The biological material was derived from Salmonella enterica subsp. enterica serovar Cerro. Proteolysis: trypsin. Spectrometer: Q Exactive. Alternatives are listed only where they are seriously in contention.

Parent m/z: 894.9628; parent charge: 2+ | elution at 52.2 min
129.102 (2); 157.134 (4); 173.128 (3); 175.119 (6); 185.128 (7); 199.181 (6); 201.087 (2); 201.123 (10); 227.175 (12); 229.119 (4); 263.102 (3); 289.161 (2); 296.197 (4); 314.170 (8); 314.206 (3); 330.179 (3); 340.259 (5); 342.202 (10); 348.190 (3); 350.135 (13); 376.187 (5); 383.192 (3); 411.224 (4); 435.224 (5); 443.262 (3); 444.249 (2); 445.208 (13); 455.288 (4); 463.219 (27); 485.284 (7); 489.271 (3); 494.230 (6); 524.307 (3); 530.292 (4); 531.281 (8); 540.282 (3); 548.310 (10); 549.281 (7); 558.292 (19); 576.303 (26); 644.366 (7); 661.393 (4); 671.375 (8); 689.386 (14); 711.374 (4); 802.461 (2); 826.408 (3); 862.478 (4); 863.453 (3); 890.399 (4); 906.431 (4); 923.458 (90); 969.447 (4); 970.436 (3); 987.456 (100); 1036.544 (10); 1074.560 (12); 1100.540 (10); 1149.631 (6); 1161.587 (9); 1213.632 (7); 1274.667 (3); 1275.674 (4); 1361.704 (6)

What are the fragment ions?
175.12 = y1 +R, 549.28 = y5, 890.40 = y8 +PED, 987.46 = y9 +P, 494.23 = y9++, 1100.54 = y10 +I, 1213.63 = y11 +L, 201.12 = b2 +LS, 348.19 = b3 +F, 463.22 = b4 +D, 576.30 = b5 +I, 689.39 = b6 +L, 485.28 = y5-CH4SO, 826.41 = y8-CH4SO, 923.46 = y9-CH4SO, 969.45 = y9-H2O, 970.44 = y9-NH3, 1036.54 = y10-CH4SO, 1149.63 = y11-CH4SO, 330.18 = b3-H2O, 445.21 = b4-H2O, 558.29 = b5-H2O, 671.38 = b6-H2O, 173.13 = a2, 435.22 = a4, 548.31 = a5, 661.39 = a6, 199.18 = IL-CO internal, 227.18 = IL internal, 229.12 = DI internal, 263.10 = FD internal, 340.26 = ILI internal, 342.20 = DIL internal, 350.14 = SFD internal, 376.19 = FDI internal, 455.29 = DILI internal, 489.27 = FDIL internal

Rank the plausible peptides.
LSFDILIPPEDVM(+15.99)GAR
Certainty: 99%

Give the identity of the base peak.
The ion y9 gives the peak at m/z 987.456; it corresponds to the last 9 residues (PPEDVMGAR), charge 1+.